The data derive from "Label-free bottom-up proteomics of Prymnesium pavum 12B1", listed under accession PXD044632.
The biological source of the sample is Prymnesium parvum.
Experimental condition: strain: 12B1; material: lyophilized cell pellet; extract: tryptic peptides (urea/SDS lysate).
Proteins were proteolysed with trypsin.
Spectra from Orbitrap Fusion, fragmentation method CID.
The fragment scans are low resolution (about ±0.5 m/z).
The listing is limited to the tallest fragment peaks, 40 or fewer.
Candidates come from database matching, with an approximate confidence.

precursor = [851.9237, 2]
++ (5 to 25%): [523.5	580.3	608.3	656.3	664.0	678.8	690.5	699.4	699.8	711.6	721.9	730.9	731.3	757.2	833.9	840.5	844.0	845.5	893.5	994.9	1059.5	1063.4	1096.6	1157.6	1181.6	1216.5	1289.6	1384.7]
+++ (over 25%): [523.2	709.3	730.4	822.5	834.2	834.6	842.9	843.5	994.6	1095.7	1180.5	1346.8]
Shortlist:
1) NELGGHTTASLVGFSGR	0.99
Chemical formula: C72H115N23O25
Theoretical neutral mass: 1701.8434 Da
Error: -6.2 ppm
Matched intensity: 56%
Bonds covered: 9 of 16
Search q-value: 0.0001
Source protein: Uncharacterized protein (AB1Y20_018625, A0AB34JNS2)
Species: Prymnesium parvum
Precursor neutral mass: 1701.833 Da
Assignments:
842.9	precursor-H2O 2+
822.5	y8
1095.7	y11
523.2	y5
994.6	y10
1180.5	b12
1346.8	y14
730.4	y15 2+
709.3	b7
1181.6	b12 M+1
1384.7	b14
608.3	b6
893.5	y9
580.3	a6
1096.6	y11 M+1
1289.6	y13